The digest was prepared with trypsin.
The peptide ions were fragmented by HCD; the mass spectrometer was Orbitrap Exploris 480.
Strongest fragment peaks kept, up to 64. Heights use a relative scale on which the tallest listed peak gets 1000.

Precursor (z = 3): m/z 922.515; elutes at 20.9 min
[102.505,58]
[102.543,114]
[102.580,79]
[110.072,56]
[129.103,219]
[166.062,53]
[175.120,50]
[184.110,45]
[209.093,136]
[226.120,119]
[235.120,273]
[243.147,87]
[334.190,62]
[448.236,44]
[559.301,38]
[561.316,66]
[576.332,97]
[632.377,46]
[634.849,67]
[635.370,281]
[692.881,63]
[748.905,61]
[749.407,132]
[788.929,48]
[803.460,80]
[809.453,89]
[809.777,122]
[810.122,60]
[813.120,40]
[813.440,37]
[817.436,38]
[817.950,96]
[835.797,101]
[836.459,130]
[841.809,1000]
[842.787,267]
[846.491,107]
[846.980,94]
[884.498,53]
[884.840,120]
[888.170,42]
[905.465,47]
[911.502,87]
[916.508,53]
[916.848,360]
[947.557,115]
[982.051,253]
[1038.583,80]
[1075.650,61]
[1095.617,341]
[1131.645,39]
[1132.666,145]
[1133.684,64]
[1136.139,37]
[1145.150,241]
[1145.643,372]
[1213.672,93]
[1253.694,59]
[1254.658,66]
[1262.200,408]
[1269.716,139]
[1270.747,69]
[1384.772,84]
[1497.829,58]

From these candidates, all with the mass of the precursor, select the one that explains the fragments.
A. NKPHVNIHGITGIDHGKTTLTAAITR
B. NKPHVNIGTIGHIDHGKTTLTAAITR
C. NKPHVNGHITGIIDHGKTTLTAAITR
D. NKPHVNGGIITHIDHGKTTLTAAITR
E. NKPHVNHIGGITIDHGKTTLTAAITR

B = NKPHVNIGTIGHIDHGKTTLTAAITR.

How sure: 99%
Fragment assignments:
175.120,y1
632.377,y6
846.491,y8
947.557,y9
1075.650,y10
1132.666,y11
1269.716,y12
635.370,y12^2
1384.772,y13
692.881,y13^2
1497.829,y14
817.950,y15^2
982.051,y19^2
1038.583,y20^2
1095.617,y21^2
1145.150,y22^2
1213.672,y23^2
1262.200,y24^2
884.498,y25^3
243.147,b2
576.332,b5
803.460,b7
1131.645,b11
634.849,b12^2
748.905,b14^2
817.436,b15^2
809.453,y15-NH3^2
1136.139,y22-H2O^2
1253.694,y24-NH3^2
226.120,b2-NH3
559.301,b5-NH3
916.508,precursor-H2O^3
916.848,precursor-NH3^3
235.120,int. PH
334.190,int. PHV
448.236,int. PHVN
561.316,int. PHVNI
110.072,immonium H
884.840,y25^3 isotope
1145.643,y22^2 isotope